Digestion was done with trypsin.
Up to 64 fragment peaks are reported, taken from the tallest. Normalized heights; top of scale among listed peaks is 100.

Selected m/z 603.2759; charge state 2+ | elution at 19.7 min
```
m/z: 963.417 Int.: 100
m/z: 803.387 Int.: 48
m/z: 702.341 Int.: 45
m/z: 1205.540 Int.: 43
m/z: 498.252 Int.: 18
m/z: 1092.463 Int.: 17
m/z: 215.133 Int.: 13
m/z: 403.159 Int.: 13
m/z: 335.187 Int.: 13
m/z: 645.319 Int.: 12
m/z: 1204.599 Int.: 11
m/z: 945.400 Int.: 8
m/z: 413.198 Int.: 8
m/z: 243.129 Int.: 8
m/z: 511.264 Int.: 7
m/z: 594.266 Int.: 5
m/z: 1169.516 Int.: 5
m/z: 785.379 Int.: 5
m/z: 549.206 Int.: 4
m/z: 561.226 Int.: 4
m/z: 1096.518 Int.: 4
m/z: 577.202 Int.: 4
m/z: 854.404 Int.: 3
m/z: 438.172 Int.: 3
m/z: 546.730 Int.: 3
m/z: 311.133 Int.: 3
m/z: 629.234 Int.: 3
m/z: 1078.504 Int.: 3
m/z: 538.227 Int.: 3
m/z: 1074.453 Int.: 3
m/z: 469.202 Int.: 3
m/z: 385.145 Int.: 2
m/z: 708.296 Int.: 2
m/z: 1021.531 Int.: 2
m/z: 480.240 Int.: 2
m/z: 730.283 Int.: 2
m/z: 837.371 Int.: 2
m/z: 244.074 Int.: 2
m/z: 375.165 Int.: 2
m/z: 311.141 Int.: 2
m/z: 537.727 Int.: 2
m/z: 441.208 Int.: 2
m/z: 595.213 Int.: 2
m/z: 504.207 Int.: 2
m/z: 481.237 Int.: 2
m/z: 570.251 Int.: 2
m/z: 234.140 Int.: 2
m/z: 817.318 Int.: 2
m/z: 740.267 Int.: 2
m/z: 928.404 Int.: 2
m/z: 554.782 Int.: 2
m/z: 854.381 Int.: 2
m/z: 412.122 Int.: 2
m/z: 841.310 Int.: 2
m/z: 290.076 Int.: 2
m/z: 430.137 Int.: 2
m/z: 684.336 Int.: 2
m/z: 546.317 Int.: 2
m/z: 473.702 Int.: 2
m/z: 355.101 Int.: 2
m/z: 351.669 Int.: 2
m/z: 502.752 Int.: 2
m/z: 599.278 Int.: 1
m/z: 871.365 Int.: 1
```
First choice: LEC(cam)TGFYTSK
Confidence: 99%
Modifications: carbamidomethylation on C3 | Chemical formula: C53H80N12O18S | Precursor mass error: -5.1 ppm | Intensity explained: 77% | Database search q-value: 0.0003 | Order not shown by the fragments: S9-K10
Assigned peaks:
- 234.140: y2
- 243.129: b2
- 290.076: EC(cam) internal
- 335.187: y3
- 351.669: y6^2+
- 375.165: a3
- 385.145: b3-H2O
- 403.159: b3
- 469.202: TGFY internal
- 473.702: y8-NH3^2+
- 480.240: y4-H2O
- 498.252: y4
- 504.207: b4
- 537.727: y9-H2O^2+
- 538.227: y9-NH3^2+
- 546.730: y9^2+
- 561.226: b5
- 594.266: parent-H2O^2+
- 645.319: y5
- 684.336: y6-H2O
- 702.341: y6
- 708.296: b6
- 785.379: y7-H2O
- 803.387: y7
- 871.365: b7
- 945.400: y8-H2O
- 963.417: y8
- 1074.453: y9-H2O
- 1092.463: y9
- 1205.540: parent